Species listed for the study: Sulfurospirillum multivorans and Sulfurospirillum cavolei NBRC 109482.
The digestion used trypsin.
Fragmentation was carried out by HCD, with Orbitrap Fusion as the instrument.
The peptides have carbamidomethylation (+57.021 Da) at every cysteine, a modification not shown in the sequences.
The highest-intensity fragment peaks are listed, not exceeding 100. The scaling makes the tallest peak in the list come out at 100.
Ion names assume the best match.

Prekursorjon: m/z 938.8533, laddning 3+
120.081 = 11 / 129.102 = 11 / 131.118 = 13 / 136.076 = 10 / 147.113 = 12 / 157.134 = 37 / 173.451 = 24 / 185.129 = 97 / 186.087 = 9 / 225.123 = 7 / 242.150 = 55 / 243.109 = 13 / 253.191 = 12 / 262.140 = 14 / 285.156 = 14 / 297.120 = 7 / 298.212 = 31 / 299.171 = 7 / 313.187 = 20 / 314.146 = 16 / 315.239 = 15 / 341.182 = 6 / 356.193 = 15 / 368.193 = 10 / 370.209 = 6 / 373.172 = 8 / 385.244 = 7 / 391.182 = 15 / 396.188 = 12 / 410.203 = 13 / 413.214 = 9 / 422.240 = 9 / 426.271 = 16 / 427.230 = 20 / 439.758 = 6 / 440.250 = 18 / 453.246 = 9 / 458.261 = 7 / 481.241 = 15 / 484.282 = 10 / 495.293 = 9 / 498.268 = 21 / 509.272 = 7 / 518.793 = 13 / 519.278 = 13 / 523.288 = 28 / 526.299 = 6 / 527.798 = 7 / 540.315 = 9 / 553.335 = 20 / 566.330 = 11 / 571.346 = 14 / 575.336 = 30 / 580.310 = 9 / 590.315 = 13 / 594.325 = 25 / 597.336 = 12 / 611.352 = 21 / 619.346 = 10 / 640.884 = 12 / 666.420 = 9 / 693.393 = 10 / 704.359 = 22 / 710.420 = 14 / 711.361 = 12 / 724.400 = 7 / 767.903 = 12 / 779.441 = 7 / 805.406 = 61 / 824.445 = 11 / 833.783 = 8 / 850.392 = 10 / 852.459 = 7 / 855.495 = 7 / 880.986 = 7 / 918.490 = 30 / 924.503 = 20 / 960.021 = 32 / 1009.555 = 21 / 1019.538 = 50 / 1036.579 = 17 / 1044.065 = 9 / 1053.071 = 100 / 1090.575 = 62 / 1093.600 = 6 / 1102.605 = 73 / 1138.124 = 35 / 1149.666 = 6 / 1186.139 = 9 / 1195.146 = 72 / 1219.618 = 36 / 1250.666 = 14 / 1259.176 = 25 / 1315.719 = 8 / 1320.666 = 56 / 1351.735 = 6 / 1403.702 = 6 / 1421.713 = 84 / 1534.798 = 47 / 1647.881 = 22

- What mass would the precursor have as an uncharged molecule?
  A neutral mass of 2813.538 Da follows from (m/z − 1.00728) × 3.

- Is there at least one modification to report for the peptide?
  No.

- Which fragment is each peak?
  y1 (147.113) | y2 (262.140) | y3 (391.182) | y4 (519.278) | y5 (590.315) | y6 (704.359) | y7 (805.406) | y8 (918.490) | y9 (1019.538) | y10 (1090.575) | y11 (1219.618) | y12 (1320.666) | y13 (1421.713) | y13 2+ (711.361) | y14 (1534.798) | y14 2+ (767.903) | y15 (1647.881) | y15 2+ (824.445) | y16 2+ (880.986) | y17 2+ (924.503) | y18 2+ (960.021) | y19 2+ (1009.555) | y20 2+ (1053.071) | y21 2+ (1102.605) | y22 2+ (1138.124) | y23 2+ (1195.146) | y24 2+ (1259.176) | y25 2+ (1315.719) | b2 (185.129) | b3 (298.212) | b4 (426.271) | b5 (540.315) | b6 (611.352) | b7 (710.420) | y1-H2O (129.102) | y3-H2O (373.172) | y13-H2O (1403.702) | y20-H2O 2+ (1044.065) | y21-H2O 2+ (1093.600) | y23-H2O 2+ (1186.139) | y24-NH3 2+ (1250.666) | b5-NH3 (523.288) | b6-NH3 (594.325) | b7-NH3 (693.393) | b8-H2O (779.441) | b11-H2O (1036.579) | b12-H2O (1149.666) | a2 (157.134) | internal NA (186.087) | internal LQ (242.150) | internal QN (243.109) | internal NAV (285.156) | internal ALQ (313.187) | internal QNA (314.146) | internal LQN (356.193) | internal ASLL (385.244) | internal QNAV (413.214) | internal ALQN (427.230)

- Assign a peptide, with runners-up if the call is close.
  1) IALQNAVSVASLLLTTEATITNAKEDK: near certain, 99%

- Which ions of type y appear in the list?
  y1, y2, y3, y4, y5, y6, y7, y8, y9, y10, y11, y12, y13, y14, y15, y16, y17, y18, y19, y20, y21, y22, y23, y24 and y25.

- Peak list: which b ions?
  b2, b3, b4, b5, b6 and b7.

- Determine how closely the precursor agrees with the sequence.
  By calculation the m/z is 938.8535, which means an error of -0.2 ppm.